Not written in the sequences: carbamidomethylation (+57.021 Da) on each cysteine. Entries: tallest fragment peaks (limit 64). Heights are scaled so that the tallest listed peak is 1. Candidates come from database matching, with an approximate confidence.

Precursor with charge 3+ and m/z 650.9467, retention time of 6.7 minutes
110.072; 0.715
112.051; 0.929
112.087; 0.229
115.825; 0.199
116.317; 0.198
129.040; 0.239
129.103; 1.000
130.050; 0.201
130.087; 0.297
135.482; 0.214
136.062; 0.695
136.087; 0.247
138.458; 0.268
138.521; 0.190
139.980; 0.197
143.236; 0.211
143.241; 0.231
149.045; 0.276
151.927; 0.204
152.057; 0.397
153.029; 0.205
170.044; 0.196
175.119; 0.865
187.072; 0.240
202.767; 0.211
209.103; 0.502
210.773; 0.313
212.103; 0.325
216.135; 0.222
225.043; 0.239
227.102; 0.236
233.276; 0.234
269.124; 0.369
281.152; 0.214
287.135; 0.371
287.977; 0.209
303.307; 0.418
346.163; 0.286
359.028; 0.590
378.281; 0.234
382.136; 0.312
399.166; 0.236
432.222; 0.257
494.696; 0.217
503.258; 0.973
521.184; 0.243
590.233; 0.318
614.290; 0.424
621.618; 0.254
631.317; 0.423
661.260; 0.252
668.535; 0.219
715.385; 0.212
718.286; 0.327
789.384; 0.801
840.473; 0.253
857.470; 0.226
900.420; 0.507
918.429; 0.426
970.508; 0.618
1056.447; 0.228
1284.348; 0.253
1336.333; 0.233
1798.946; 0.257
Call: AHHEDQEGEEGTQAQER (prob. 99%)
Formula: C76H115N27O34
Intensity explained: 35%
Bonds covered: 10 of 16
Measured neutral mass: 1949.818 Da
Identified fragments:
y1 +R	175.119
y3 +QE	432.222
y4 +A	503.258
y5 +Q	631.317
y7 +GT	789.384
y8 +E	918.429
b2 +AH	209.103
b3 +H	346.163
b5 +ED	590.233
b6 +Q	718.286
y2-NH3	287.135
y5-NH3	614.290
y8-H2O	900.420
internal-HED	382.136
H immonium	110.072
R-NH3 immonium	112.087

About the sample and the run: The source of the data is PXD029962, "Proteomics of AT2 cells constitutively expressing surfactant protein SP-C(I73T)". Sample source (organism): Mus musculus. Digest: trypsin. The spectra come from Q Exactive HF, and fragmentation was by HCD.